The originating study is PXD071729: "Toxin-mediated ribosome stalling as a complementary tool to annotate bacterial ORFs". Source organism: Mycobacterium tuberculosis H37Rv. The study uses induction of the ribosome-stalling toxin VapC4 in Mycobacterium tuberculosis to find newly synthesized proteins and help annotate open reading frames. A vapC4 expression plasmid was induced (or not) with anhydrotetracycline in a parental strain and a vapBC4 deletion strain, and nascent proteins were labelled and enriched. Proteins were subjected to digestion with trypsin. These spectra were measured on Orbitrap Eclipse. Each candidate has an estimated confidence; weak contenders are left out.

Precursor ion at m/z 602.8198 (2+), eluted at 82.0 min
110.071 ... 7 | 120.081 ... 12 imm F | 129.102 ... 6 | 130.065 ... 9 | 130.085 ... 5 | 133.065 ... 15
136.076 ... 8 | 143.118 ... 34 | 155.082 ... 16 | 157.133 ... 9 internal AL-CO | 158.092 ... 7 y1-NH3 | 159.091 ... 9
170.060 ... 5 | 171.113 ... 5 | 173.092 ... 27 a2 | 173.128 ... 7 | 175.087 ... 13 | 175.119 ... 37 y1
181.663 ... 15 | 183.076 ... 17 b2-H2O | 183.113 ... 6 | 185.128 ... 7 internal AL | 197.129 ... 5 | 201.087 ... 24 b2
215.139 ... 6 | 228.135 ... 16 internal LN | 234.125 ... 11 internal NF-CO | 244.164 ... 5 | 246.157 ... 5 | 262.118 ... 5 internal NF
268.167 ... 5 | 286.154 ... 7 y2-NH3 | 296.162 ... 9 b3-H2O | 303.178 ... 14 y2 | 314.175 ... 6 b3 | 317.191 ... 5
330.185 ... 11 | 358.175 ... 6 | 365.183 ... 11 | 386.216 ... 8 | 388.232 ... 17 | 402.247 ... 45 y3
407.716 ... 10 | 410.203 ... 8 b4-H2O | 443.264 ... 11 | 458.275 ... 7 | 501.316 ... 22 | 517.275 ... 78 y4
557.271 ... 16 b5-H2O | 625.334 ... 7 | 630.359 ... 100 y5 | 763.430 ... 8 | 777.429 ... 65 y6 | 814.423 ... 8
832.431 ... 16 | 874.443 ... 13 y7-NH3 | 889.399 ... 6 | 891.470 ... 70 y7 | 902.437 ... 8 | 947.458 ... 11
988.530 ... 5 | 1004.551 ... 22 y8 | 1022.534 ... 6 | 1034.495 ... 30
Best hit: EALNFIDVQR
Est. probability: 0.99
Other candidates: none
Monoisotopic mass: 1203.6248 Da | Precursor error: +0.2 ppm | Explained intensity: 61% | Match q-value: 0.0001 | Order not shown by the fragments: E1-A2